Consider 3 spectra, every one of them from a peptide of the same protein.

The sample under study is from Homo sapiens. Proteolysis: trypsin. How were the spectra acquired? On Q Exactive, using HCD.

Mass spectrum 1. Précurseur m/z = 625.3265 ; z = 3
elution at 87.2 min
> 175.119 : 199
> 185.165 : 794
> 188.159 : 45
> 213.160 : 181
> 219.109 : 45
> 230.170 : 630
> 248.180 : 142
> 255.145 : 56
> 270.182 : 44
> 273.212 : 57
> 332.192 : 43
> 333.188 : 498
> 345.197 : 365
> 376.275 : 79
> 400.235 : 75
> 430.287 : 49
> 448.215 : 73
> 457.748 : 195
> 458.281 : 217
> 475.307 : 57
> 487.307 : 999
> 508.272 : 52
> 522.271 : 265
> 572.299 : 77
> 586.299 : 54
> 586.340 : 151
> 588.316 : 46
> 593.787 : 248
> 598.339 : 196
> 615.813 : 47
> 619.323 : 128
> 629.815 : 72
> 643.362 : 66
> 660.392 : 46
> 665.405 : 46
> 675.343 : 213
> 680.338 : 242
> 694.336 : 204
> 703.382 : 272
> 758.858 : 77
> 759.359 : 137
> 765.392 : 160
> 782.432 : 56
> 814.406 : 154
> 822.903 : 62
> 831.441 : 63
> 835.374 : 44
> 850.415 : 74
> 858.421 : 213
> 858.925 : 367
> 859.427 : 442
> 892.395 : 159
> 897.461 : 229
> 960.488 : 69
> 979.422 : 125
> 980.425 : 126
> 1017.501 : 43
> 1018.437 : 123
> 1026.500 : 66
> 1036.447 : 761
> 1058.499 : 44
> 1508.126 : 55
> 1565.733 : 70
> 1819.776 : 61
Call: (+229.16)-DLQGRDEQSEE(-18.01)K(+229.16)
Estimated probability: 90%
Could also be: none found
Ion assignments:
  376.28 y1
  487.31 y2
  703.38 y4
  831.44 y5
  960.49 y6
  765.39 y11++
  345.20 b1
  458.28 b2
  586.34 b3
  643.36 b4
  400.24 b5++
  457.75 b6++
  522.27 b7++
  586.30 b8++
  629.82 b9++
  694.34 b10++
  598.34 y3-H2O
  782.43 b5-NH3
  897.46 b6-NH3
  1026.50 b7-NH3
  430.29 a2
  619.32 prec-H2O+++
  230.17 intact tag

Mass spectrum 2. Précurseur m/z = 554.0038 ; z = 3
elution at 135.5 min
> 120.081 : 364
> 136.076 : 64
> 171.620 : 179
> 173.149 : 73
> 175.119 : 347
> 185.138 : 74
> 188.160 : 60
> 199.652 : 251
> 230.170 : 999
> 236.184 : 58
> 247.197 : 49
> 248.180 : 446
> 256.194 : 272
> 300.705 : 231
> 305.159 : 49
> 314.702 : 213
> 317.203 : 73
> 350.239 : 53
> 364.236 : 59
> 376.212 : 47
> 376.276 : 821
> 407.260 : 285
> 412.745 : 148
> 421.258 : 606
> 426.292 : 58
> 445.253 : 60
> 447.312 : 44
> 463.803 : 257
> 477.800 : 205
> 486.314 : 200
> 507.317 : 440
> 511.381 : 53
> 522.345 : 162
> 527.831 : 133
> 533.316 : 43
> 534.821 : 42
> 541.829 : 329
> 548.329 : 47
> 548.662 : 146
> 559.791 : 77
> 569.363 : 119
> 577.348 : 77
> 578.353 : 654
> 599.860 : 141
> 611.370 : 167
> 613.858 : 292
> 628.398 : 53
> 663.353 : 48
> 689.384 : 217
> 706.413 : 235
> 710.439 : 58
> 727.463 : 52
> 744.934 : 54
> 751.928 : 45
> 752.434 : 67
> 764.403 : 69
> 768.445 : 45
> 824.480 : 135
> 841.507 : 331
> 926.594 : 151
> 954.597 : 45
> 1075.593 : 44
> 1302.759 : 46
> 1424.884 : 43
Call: (+229.16)-RLEVNLQAMK(+229.16)
Estimated probability: 99%
Could also be: none found
Ion assignments:
  376.28 y1
  507.32 y2
  578.35 y3
  706.41 y4
  628.40 b3
  314.70 b3++
  727.46 b4
  364.24 b4++
  841.51 b5
  421.26 b5++
  954.60 b6
  477.80 b6++
  541.83 b7++
  577.35 b8++
  689.38 y4-NH3
  611.37 b3-NH3
  710.44 b4-NH3
  824.48 b5-NH3
  412.75 b5-NH3++
  533.32 b7-NH3++
  926.59 a6
  548.33 prec-NH3+++
  230.17 intact tag

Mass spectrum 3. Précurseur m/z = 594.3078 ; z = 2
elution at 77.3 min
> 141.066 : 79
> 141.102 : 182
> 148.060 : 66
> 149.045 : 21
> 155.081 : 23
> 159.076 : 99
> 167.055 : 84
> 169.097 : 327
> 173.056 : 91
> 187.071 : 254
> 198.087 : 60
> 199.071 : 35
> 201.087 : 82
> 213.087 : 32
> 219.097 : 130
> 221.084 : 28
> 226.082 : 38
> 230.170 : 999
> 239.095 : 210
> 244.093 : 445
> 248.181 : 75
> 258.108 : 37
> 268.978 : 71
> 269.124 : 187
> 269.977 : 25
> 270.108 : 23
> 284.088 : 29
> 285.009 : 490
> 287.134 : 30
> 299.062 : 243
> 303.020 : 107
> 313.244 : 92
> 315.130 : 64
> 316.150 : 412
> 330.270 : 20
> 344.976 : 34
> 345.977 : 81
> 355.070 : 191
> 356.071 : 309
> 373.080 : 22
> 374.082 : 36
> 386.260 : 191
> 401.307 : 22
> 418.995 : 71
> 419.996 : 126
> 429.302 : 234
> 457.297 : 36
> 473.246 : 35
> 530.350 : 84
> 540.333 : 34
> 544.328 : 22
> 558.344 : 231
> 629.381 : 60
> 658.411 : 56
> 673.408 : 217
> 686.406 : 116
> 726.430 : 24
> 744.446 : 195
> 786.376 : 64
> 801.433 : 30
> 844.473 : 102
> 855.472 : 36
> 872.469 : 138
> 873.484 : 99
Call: ADGAEAK(+229.16)PAE
Estimated probability: 99%
Could also be: none found
Ion assignments:
  148.06 y1
  219.10 y2
  316.15 y3
  673.41 y4
  744.45 y5
  873.48 y6
  187.07 b2
  244.09 b3
  315.13 b4
  872.47 b7
  201.09 y2-H2O
  726.43 y5-H2O
  855.47 y6-H2O
  226.08 b3-H2O
  159.08 a2
  287.13 a4
  844.47 a7
  258.11 GAE internal
  540.33 EAK(+229.16)-H2O internal
  558.34 EAK(+229.16) internal
  629.38 AEAK(+229.16) internal
  230.17 intact tag

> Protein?
Myosin-9 (MYH9, P35579).